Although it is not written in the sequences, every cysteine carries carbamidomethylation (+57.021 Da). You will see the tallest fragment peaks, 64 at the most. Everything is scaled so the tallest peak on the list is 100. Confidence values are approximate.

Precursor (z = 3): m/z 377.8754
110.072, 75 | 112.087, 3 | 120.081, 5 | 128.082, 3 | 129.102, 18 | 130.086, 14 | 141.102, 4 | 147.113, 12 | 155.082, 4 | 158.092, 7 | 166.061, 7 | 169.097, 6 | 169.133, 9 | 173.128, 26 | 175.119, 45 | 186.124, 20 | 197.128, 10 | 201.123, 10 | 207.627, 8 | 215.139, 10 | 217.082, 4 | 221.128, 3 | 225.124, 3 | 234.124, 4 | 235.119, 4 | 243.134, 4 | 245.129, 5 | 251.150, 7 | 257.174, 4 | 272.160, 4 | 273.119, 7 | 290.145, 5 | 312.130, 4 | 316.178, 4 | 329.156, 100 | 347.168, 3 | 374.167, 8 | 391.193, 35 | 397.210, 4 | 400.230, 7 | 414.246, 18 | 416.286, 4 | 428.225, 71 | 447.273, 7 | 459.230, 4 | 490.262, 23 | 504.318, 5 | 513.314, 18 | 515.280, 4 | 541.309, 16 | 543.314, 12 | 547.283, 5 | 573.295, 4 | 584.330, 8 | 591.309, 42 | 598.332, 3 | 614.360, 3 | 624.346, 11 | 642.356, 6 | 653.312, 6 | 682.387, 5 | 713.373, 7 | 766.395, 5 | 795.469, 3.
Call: RGDVITVTDR
Estimated confidence: 99%
Alternatives: -
Calculated monoisotopic mass: 1130.6044 Da
Error: -0.0 ppm
Backbone bonds with an ion: 7 of 9
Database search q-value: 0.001
Fragment annotation:
mz,ion
112.087,immonium R-NH3
158.092,y1-NH3
173.128,internal TV-CO
175.119,y1
197.128,internal IT-H2O
201.123,internal TV
215.139,internal IT
217.082,internal TD
273.119,y2-NH3
290.145,y2
312.130,b3-NH3
329.156,b3
374.167,y3-NH3
391.193,y3
400.230,a4
428.225,b4
490.262,y4
513.314,a5
541.309,b5
573.295,y5-H2O
591.309,y5
614.360,a6
624.346,b6-H2O
642.356,b6

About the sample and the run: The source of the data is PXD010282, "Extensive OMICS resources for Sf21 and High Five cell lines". Species listed for the study: Spodoptera frugiperda and Trichoplusia ni. Sample details: strain: Sf21; material: cells; extract: tryptic peptides, high pH reversed-phase prefractionated; method: MaxQuant Andromeda peak list, HCD FTMS. Digestion enzyme: trypsin. Fragment m/z values are singly charged equivalents where a charge could be assigned, and as recorded otherwise.